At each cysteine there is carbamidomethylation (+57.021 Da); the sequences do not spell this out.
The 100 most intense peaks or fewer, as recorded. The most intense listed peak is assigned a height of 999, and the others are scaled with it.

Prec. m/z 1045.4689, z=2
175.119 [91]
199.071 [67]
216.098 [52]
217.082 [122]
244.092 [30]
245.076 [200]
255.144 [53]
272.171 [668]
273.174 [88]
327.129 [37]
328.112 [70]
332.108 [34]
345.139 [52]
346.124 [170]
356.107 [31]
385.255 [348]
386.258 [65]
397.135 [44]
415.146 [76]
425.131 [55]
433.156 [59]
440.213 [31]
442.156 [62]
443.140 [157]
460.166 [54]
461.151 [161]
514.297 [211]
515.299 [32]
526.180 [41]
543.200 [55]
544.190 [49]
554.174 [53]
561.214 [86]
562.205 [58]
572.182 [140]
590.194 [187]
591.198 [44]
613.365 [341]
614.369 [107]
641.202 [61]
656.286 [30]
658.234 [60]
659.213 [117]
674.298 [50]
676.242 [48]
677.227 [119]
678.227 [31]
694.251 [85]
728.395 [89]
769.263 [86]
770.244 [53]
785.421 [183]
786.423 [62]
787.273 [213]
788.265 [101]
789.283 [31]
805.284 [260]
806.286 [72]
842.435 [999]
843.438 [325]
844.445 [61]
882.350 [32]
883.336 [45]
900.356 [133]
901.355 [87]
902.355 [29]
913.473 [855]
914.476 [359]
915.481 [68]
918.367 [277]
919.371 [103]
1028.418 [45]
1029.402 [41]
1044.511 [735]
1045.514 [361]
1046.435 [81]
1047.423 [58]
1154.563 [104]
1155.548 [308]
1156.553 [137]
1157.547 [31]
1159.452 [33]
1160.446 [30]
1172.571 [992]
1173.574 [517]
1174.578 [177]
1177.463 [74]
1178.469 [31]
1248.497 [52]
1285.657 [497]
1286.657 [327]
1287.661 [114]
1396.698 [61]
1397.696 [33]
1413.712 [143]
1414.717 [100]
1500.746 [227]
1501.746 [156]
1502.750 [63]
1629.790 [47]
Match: N(+0.98)ETDESQIQMAGGDVELPR
Certainty: confident
Other possibilities: none
Modifications: deamidation on N1
Calculated mass: 2088.9270 Da
Precursor error: -1.8 ppm
Intensity explained: 82%
Cleavages seen: 16 of 18
Source protein: Complexin-3 (CPLX3, Q8WVH0)
Position in protein: 85-103
Precursor neutral mass: 2088.923 Da
Order not fixed by the main ion series: N1-E2, Q9-M10
Peak assignments: 175.119 y1; 272.171 y2; 385.255 y3; 514.297 y4; 613.365 y5; 728.395 y6; 785.421 y7; 842.435 y8; 913.473 y9; 1172.571 y11; 1285.657 y12; 1413.712 y13; 1500.746 y14; 1629.790 y15; 245.076 b2; 346.124 b3; 461.151 b4; 590.194 b5; 677.227 b6; 805.284 b7; 918.367 b8; 1177.463 b10; 1248.497 b11; 255.144 y2-NH3; 1154.563 y11-H2O; 1155.548 y11-NH3; 1396.698 y13-NH3; 328.112 b3-H2O; 443.140 b4-H2O; 572.182 b5-H2O; 659.213 b6-H2O; 787.273 b7-H2O; 900.356 b8-H2O; 1028.418 b9-H2O; 1029.402 b9-NH3; 1159.452 b10-H2O; 217.082 a2; 433.156 a4; 216.098 int(SQ); 327.129 int(ESQ-H2O); 332.108 int(DES); 345.139 int(ESQ); 460.166 int(DESQ); 273.174 y2 isotope; 386.258 y3 isotope; 515.299 y4 isotope; 591.198 b5 isotope; 614.369 y5 isotope; 678.227 b6 isotope; 786.423 y7 isotope; 806.286 b7 isotope; 843.438 y8 isotope; 844.445 y8 2nd isotope; 901.355 b8-H2O isotope; 902.355 b8-H2O 2nd isotope; 914.476 y9 isotope; 915.481 y9 2nd isotope; 919.371 b8 isotope; 1156.553 y11-NH3 isotope; 1157.547 y11-NH3 2nd isotope; 1160.446 b10-H2O isotope; 1173.574 y11 isotope; 1174.578 y11 2nd isotope; 1178.469 b10 isotope; 1286.657 y12 isotope; 1287.661 y12 2nd isotope; 1397.696 y13-NH3 isotope; 1414.717 y13 isotope; 1501.746 y14 isotope; 1502.750 y14 2nd isotope

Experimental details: Organism(s): Homo sapiens. Proteins were digested with trypsin. Peptide fragmentation: HCD.